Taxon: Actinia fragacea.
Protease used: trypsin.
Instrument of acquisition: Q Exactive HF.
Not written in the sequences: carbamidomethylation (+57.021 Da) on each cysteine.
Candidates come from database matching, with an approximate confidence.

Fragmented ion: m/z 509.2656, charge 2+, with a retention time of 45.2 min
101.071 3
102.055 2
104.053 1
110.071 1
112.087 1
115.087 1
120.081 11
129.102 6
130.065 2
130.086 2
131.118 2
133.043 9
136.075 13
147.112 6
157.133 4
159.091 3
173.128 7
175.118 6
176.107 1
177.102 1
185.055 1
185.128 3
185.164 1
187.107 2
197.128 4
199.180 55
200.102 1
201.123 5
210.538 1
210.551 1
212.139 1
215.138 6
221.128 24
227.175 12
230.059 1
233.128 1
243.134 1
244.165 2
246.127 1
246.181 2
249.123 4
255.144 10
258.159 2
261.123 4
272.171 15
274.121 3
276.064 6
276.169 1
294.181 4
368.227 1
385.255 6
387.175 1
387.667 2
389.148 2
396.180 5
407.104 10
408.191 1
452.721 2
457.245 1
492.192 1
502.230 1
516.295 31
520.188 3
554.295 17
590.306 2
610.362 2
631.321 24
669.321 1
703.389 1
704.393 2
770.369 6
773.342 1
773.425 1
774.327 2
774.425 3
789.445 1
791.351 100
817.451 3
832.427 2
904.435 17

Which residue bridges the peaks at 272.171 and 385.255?
Observed 113.084, residue mass 113.084, matched to leucine or isoleucine (L/I).

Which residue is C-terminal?
That is arginine (R).

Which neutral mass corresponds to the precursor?
A neutral mass of 1016.517 Da follows from (m/z − 1.00728) × 2.

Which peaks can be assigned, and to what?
{"791.351": "y6+", "199.180": "a2+", "516.295": "y4+", "631.321": "y5+", "904.435": "y7+", "272.171": "y2+", "227.175": "b2+", "255.144": "y2-NH3+", "407.104": "int. CDM", "133.043": "C(cam) immonium", "385.255": "y3+", "276.064": "int. CD", "175.118": "y1+", "396.180": "y6++", "274.121": "int. IC", "520.188": "int. ICDM", "387.667": "y6-NH3++", "774.327": "y6-NH3+", "389.148": "int. ICD", "452.721": "y7++", "104.053": "M immonium", "387.175": "y6-H2O++", "246.127": "int. IC-CO", "502.230": "b4+", "112.087": "R-NH3 immonium", "773.342": "y6-H2O+", "368.227": "y3-NH3+"}

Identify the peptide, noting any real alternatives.
IICDMLPR 0.99
Likely also present: TFTDPYFK, 2+, precursor 509.75. Ions: y1+ 147.112, b2+ 249.123, y2+ 294.181, y3+ 457.245, y4+ 554.295, y5+ 669.321, y6+ 770.369